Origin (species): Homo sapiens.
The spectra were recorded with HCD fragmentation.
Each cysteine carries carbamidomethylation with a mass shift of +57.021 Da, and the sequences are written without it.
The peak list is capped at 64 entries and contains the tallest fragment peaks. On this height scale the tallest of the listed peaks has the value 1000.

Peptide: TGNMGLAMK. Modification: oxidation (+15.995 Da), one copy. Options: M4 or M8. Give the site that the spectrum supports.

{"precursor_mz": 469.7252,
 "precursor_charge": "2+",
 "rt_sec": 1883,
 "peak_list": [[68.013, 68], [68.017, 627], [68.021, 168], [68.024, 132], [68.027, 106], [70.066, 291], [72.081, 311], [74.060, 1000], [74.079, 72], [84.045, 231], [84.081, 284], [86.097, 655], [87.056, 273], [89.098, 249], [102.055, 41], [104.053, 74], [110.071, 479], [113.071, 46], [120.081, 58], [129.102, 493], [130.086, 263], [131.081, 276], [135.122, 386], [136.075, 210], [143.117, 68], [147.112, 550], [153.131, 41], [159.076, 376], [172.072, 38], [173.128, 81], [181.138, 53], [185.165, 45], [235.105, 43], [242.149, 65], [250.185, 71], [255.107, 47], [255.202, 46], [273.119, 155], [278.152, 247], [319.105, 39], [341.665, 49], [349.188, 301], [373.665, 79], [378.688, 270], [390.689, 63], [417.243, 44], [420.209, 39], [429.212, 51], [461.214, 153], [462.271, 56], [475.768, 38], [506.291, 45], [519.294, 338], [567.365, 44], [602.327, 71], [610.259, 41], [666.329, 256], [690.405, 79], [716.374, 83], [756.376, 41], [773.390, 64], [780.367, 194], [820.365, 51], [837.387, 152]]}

The observation of y2 at 278.152, y3 at 349.188 and y5 at 519.294 is consistent with M4 and inconsistent with M8. M4 is the site: TGNM(ox)GLAMK.

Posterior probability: 99%
Peak annotations: 147.112 = y1; 278.152 = y2; 349.188 = y3; 462.271 = y4; 519.294 = y5; 666.329 = y6; 780.367 = y7; 390.689 = y7^2; 837.387 = y8; 159.076 = b2; 273.119 = b3; 129.102 = y1-H2O; 130.086 = y1-NH3; 602.327 = y6-CH4SO; 716.374 = y7-CH4SO; 773.390 = y8-CH4SO; 820.365 = y8-NH3; 255.107 = b3-H2O; 74.060 = a1; 131.081 = a2; 461.214 = precursor-NH3^2; 172.072 = int(GN); 242.149 = int(GLA); 319.105 = int(GNM(ox)); 84.081 = imm K-NH3; 86.097 = imm L/I; 87.056 = imm N; 104.053 = imm M